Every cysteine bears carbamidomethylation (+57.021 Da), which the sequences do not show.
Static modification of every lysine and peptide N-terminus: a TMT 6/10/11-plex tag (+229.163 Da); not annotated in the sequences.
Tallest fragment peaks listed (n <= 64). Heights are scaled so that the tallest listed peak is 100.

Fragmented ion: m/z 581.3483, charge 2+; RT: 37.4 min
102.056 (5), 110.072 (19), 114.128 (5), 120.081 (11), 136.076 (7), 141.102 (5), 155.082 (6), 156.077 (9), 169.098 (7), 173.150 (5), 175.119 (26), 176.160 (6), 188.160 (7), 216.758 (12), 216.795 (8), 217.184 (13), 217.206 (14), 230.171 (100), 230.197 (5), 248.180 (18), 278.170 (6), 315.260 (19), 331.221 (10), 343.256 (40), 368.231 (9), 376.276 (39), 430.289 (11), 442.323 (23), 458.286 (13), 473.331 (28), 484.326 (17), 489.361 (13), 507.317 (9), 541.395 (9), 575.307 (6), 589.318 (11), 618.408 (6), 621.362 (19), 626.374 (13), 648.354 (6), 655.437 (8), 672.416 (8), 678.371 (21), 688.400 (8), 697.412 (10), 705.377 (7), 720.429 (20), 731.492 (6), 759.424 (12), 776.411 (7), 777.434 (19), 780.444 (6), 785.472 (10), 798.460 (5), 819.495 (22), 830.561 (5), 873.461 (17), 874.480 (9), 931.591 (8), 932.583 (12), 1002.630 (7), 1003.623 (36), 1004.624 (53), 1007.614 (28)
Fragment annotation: intact tag (230.171) | y1 (175.119) | b4 (678.371) | b5 (777.434) | y4 (484.326) | b5-H2O (759.424) | immonium F (120.081) | y3-NH3 (368.231) | b6 (874.480) | immonium E (102.056)
Interpretation: FTAEVPIR
P(correct): 0.90
Mods: only the fixed ones; Theoretical neutral mass: 1160.6756 Da; Error: +5.5 ppm; Bonds covered: 4 of 7; Neutral mass: 1160.682 Da

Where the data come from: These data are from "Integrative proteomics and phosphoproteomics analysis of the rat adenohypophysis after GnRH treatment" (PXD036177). Source species: Rattus norvegicus. Conditions of this sample: material: adenohypophysis; multiplexed conditions: negative control and GnRH (gonadorelin) treated. The protease here was trypsin. Fragmentation was carried out by HCD, with Q Exactive HF as the instrument.